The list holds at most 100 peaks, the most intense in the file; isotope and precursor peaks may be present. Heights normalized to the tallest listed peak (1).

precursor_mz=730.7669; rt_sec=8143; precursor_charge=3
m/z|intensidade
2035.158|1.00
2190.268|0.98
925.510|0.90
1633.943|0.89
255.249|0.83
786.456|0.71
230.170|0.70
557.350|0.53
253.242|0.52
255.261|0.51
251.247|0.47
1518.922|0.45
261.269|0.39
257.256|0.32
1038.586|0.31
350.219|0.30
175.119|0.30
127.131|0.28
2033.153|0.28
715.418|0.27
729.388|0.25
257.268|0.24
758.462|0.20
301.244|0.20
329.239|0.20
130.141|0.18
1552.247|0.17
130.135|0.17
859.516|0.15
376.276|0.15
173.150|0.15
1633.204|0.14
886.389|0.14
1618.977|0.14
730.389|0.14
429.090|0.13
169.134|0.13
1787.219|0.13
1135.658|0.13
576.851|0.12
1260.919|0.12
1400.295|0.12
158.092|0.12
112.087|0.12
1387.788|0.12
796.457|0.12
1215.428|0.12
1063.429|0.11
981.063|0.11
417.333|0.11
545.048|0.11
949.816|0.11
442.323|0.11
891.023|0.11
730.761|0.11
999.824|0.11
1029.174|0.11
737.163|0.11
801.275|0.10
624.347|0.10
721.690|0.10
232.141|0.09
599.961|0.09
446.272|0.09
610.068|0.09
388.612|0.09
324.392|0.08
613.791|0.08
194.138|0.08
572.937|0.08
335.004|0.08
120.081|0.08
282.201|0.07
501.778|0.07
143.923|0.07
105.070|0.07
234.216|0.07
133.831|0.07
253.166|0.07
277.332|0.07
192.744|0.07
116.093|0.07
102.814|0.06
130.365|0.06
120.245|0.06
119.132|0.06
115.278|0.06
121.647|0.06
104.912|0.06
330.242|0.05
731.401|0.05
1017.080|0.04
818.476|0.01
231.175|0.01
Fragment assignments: imm(R-NH3) at 112.087 | reporter at 127.131 | reporter at 130.135 | reporter at 130.141 | y1-NH3 at 158.092 | y1 at 175.119 | whole tag at 230.170 | whole tag 13C at 231.175 | y2 at 232.141 | a1 at 301.244 | b1 at 329.239 | b1 13C at 330.242 | b2 at 442.323 | y4 at 446.272 | b3 at 557.350 | b9^2 at 576.851 | b5 at 715.418 | parent^3 at 730.761 | a6 at 758.462 | b6 at 786.456 | y9 at 925.510 | y10 at 1038.586 | b9-NH3 at 1135.658 | b13 at 1518.922 | y16 at 1633.943 | parent at 2190.268
Putative IDs:
1. (+229.16)-VLDTGAPIRIPVGPETLGR 99%
Chemical formula: C95[13C]4H169N26[15N]O28
Calculated monoisotopic mass: 2189.2735 Da
Error: +2.5 ppm
Backbone bonds with an ion: 11 of 18
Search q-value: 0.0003
Protein match: ATP synthase subunit beta (A0A3Q2CPA7)
Protein positions: 115-133
Protein's organism: Cyprinodon variegatus
Measured neutral mass: 2189.279 Da
Order not shown by the fragments: T4-G5, P7-R9, P11-G13, P14-E15, T16-L17

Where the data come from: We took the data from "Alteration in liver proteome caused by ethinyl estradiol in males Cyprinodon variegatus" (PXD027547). The sample was taken from Cyprinodon variegatus. Sample details: run type: fraction series; material: liver; sex: male; TMT mix: 5 ethinyl estradiol 100 ng/L pools and 5 solvent control (DMSO) pools; time: 7 days exposure. The peptides come from proteins digested with trypsin. The instrument in this experiment was LTQ Orbitrap Elite.